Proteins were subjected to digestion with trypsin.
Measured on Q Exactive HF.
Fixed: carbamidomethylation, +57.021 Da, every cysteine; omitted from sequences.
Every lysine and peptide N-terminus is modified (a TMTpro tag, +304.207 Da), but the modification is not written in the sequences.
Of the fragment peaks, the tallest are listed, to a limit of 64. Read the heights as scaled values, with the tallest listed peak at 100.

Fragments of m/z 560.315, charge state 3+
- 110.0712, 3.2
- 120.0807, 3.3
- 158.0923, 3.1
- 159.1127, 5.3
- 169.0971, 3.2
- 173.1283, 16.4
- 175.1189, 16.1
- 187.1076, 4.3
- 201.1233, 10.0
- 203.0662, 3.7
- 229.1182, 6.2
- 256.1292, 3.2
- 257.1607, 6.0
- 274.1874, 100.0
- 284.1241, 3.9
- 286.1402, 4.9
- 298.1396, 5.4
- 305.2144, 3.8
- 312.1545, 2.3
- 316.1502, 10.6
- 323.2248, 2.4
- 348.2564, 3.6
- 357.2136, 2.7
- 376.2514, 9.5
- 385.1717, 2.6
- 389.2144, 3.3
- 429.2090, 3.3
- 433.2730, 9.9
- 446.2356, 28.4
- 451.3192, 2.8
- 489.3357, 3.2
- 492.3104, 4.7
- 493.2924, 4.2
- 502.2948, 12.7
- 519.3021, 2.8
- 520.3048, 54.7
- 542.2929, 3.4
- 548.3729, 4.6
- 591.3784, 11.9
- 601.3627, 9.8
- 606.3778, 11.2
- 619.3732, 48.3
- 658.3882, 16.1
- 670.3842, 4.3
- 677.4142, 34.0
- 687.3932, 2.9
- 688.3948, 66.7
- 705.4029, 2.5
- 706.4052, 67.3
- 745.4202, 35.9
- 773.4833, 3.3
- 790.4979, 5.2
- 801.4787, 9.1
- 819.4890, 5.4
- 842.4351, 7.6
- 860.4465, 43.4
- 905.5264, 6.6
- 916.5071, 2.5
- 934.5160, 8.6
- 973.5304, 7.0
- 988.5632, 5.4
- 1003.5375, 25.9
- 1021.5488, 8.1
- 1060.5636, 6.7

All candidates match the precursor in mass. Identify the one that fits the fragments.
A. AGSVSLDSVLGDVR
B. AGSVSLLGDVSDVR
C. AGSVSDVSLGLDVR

Option A.

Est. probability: 0.99
Labelled peaks: 175.1189: y1 +R | 274.1874: y2 +V | 389.2144: y3 +D | 446.2356: y4 +G | 658.3882: y6 +VL | 745.4202: y7 +S | 860.4465: y8 +D | 973.5304: y9 +L | 1060.5636: y10 +S | 376.2514: b1 +A | 433.2730: b2 +G | 520.3048: b3 +S | 619.3732: b4 +V | 706.4052: b5 +S | 819.4890: b6 +L | 934.5160: b7 +D | 1021.5488: b8 +S | 158.0923: y1-NH3 | 257.1607: y2-NH3 | 429.2090: y4-NH3 | 542.2929: y5-NH3 | 842.4351: y8-H2O | 502.2948: b3-H2O | 601.3627: b4-H2O | 688.3948: b5-H2O | 801.4787: b6-H2O | 916.5071: b7-H2O | 1003.5375: b8-H2O | 348.2564: a1 | 492.3104: a3 | 591.3784: a4 | 159.1127: internal SV-CO | 169.0971: internal SV-H2O | 173.1283: internal SL-CO | 187.1076: internal SV | 201.1233: internal SL | 203.0662: internal DS | 229.1182: internal LD | 286.1402: internal LGD | 298.1396: internal SLD-H2O | 316.1502: internal SLD | 357.2136: internal SVLG | 305.2144: tag ion